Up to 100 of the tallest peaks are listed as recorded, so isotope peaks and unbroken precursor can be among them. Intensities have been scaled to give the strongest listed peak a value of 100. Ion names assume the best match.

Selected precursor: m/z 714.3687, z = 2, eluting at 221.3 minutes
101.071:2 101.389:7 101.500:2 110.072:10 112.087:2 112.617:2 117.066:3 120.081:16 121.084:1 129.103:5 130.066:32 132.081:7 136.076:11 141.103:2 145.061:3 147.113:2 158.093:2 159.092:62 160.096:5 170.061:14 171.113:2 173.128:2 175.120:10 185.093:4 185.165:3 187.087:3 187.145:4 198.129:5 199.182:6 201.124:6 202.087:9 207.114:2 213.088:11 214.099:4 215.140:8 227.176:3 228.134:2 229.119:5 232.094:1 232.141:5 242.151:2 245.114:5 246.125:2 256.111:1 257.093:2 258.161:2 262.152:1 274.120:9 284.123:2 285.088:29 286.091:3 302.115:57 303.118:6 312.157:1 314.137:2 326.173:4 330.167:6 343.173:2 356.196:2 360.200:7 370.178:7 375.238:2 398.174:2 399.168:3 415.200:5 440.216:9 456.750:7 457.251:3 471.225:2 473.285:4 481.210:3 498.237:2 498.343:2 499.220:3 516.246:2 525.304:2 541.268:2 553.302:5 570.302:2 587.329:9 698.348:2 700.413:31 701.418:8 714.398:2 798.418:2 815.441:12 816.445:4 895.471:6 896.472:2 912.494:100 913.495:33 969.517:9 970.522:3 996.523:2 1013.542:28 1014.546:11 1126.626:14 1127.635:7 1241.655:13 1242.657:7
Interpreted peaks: immonium Q at 101.071, immonium R-NH3 at 112.087, y1-NH3 at 158.093, immonium W at 159.092, immonium W 13C at 160.096, y1 at 175.120, int PD-CO at 185.093, int IT-CO at 187.145, int N[+0.9840]I-CO at 201.124, int PD at 213.088, int IT at 215.140, int LN at 228.134, int N[+0.9840]I at 229.119, y2 at 232.141, int IQ at 242.151, a2 at 274.120, b2-NH3 at 285.088, b2-NH3 13C at 286.091, b2 at 302.115, b2 13C at 303.118, int N[+0.9840]IT-H2O at 312.157, int TPD at 314.137, int PDL at 326.173, int N[+0.9840]IT at 330.167, y3-NH3 at 343.173, int NIQ at 356.196, y3 at 360.200, b3-NH3 at 398.174, b3 at 415.200, int PDLN at 440.216, y8^2 at 456.750, y8^2 13C at 457.251, y4 at 473.285, b4-H2O at 498.237, b4-NH3 at 499.220, b4 at 516.246, int PDLNI at 553.302, y5-NH3 at 570.302, y5 at 587.329, y6 at 700.413, y6 13C at 701.418, y7-NH3 at 798.418, y7 at 815.441, y7 13C at 816.445, y8-NH3 at 895.471, y8-NH3 13C at 896.472, y8 at 912.494, y8 13C at 913.495, y9-NH3 at 996.523, y9 at 1013.542, y9 13C at 1014.546, y10 at 1126.626, y10 13C at 1127.635, y11 at 1241.655, y11 13C at 1242.657
Rank 1: WN[+0.9840]ITPDLNIQGR
Probability correct: 99%
PTMs: deamidation on N2
Formula: C63H98N18O20
Mass error: +1.7 ppm
Explained intensity: 74%
Bond coverage: 11 of 11
Order not shown by the fragments: none

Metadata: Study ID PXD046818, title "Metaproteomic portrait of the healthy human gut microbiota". Protein cleavage by trypsin. The instrument was orbitrap, and the fragmentation method was HCD.